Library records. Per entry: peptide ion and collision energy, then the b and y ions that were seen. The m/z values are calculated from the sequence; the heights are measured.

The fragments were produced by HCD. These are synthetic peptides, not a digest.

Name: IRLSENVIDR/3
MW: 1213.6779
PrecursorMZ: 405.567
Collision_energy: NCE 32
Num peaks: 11
175.119 61 y1
202.119 3 y3^2
270.192 14 b2
290.146 63 y2
383.277 7 b3
403.230 100 y3
470.309 20 b4
502.298 15 y4
599.351 46 b5
616.341 6 y5
713.394 76 b6

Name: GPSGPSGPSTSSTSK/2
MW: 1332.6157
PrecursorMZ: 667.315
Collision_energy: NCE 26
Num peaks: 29
147.113 10 y1
155.081 41 b2
234.145 21 y2
242.114 42 b3
299.135 49 b4
335.193 12 y3
396.188 5 b5
422.225 12 y4
483.220 18 b6
509.257 25 y5
518.251 82 y11^2
540.241 18 b7
546.762 81 y12^2
590.278 24 y13^2
610.304 13 y6
638.804 47 y14^2
697.336 5 y7
724.326 3 b9
794.389 72 y8
825.374 6 b10
851.411 64 y9
912.406 5 b11
938.443 30 y10
999.438 3 b12
1035.495 100 y11
1092.517 56 y12
1100.485 4 b13
1179.549 65 y13
1187.517 5 b14

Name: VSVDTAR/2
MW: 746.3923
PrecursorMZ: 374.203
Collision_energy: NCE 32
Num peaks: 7
175.119 22 y1
187.108 18 b2
246.156 2 y2
347.204 49 y3
462.231 44 y4
561.299 47 y5
648.331 100 y6

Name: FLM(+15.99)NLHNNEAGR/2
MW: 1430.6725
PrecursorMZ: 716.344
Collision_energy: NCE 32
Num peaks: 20
175.119 9 y1
232.140 6 y2
261.160 21 b2
303.178 15 y3
399.186 18 y7^2
408.195 9 b3
432.220 3 y4
455.728 6 y8^2
512.750 11 y9^2
522.238 9 b4
546.263 16 y5
586.267 33 y10^2
635.322 6 b5
642.809 13 y11^2
660.306 57 y6
772.381 5 b6
797.365 100 y7
910.449 22 y8
1024.492 39 y9
1171.527 10 y10

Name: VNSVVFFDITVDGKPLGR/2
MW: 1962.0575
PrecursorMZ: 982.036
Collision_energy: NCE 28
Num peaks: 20
175.119 14 y1
214.119 14 b2
301.151 57 b3
400.219 57 b4
442.277 57 y4
499.287 21 b5
627.394 64 y6
732.896 36 y13^2
742.421 43 y7
782.430 14 y14^2
841.489 14 y8
875.480 14 y16^2
908.451 21 b8
942.537 57 y9
1021.535 14 b9
1055.621 21 y10
1170.648 64 y11
1317.716 64 y12
1464.785 100 y13
1563.853 43 y14

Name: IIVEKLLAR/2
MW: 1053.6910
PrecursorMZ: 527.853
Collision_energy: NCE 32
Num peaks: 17
175.119 7 y1
227.175 50 b2
246.156 4 y2
300.713 6 y5^2
326.244 7 b3
359.240 10 y3
365.235 5 y6^2
414.769 52 y7^2
455.286 3 b4
471.311 37 y8^2
472.324 20 y4
583.381 2 b5
600.419 29 y5
696.465 3 b6
729.462 47 y6
828.530 100 y7
941.614 7 y8

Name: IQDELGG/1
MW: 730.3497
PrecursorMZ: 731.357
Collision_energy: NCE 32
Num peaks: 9
133.061 5 y2
242.150 100 b2
246.145 24 y3
357.177 75 b3
375.187 3 y4
486.219 92 b4
490.214 4 y5
599.304 7 b5
618.273 4 y6

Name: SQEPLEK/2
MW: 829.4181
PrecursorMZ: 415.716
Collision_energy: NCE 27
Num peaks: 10
147.113 26 y1
216.098 93 b2
243.650 7 y4^2
276.155 29 y2
345.140 15 b3
372.200 5 y6^2
389.239 13 y3
486.292 100 y4
615.335 95 y5
743.393 3 y6

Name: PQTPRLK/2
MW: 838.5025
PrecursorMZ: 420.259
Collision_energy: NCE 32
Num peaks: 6
147.113 18 y1
226.119 47 b2
327.166 11 b3
513.351 53 y4
614.398 100 y5
742.457 70 y6

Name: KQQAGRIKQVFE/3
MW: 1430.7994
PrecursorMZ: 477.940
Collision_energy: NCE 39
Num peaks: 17
148.060 100 y1
257.161 17 b2
295.129 83 y2
335.193 19 b6^2
385.219 6 b3
391.735 21 b7^2
455.783 41 b8^2
488.782 3 y8^2
519.812 38 b9^2
569.346 13 b10^2
588.330 2 y10^2
652.359 5 y11^2
669.379 3 b6
782.463 25 b7
976.557 3 y8
1038.617 3 b9
1047.595 5 y9

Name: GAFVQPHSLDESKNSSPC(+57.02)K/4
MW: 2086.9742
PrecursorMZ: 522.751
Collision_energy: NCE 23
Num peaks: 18
129.066 9 b2
276.134 6 b3
375.203 6 b4
454.219 4 y8^2
491.228 20 y4
496.896 3 y13^3
503.261 2 b5
518.740 9 y9^2
529.247 16 y14^3
571.934 12 y15^3
576.253 1 y10^2
604.956 39 y16^3
653.979 100 y17^3
676.312 2 y12^2
692.303 2 y6
744.841 1 y13^2
793.367 25 y14^2
857.397 3 y15^2

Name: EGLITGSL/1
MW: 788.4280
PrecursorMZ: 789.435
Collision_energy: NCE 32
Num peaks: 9
132.102 5 y1
187.071 38 b2
219.134 25 y2
276.155 6 y3
300.155 100 b3
377.203 18 y4
413.239 8 b4
490.287 11 y5
658.341 6 b7

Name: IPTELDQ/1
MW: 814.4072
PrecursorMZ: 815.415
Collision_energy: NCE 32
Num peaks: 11
147.076 13 y1
211.144 21 b2
262.103 24 y2
312.192 19 b3
375.187 11 y3
441.234 100 b4
504.230 6 y4
554.318 25 b5
605.278 3 y5
669.345 37 b6
702.330 67 y6